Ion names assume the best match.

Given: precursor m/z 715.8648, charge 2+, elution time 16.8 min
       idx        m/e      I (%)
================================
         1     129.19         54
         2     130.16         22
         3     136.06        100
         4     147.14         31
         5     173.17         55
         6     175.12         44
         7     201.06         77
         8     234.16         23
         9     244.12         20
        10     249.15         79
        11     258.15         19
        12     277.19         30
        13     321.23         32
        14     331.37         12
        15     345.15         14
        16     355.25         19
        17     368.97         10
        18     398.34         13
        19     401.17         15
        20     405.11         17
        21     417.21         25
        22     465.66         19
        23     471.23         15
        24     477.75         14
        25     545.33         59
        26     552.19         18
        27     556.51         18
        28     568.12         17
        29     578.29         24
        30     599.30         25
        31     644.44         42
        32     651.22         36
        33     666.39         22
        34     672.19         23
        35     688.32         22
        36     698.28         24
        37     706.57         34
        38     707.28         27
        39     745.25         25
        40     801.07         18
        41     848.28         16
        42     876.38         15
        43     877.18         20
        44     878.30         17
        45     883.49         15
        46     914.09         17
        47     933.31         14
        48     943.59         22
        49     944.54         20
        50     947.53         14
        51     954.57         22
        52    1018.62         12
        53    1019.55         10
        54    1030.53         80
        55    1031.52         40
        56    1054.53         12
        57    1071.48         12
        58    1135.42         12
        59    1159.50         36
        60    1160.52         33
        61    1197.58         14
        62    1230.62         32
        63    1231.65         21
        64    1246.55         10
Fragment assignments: {"y1+": 175.12, "y3+": 417.21, "y4+": 545.33, "y5+": 644.44, "y8+": 943.59, "y9+": 1030.53, "y10+": 1159.50, "y11+": 1230.62, "b2+": 201.06, "b4+": 401.17, "a2+": 173.17, "a3+": 244.12, "prec-H2O++": 706.57, "y9+ 13C": 1031.52, "y10+ 13C": 1160.52, "y11+ 13C": 1231.65}
Call: SLAESGNQVQEIR
Confidence: 0.99
PTMs: none; Elemental formula: C58H99N19O23; Calculated mass: 1429.7161 Da; Bond coverage: 8 of 12; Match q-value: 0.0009; Precursor neutral mass: 1429.715 Da; Order taken from the database: S1-L2, G6-Q8, E11-I12

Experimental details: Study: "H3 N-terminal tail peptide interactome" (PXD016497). Sample organism: Xenopus laevis. Recorded for this sample: material: egg extract; extract: biotinylated H3.3 N-terminal tail peptide pull-down, streptavidin beads. Enzymatic digestion was performed using trypsin. Instrument and fragmentation method: Orbitrap Fusion, HCD. Fragment m/z values are accurate only to about 0.5.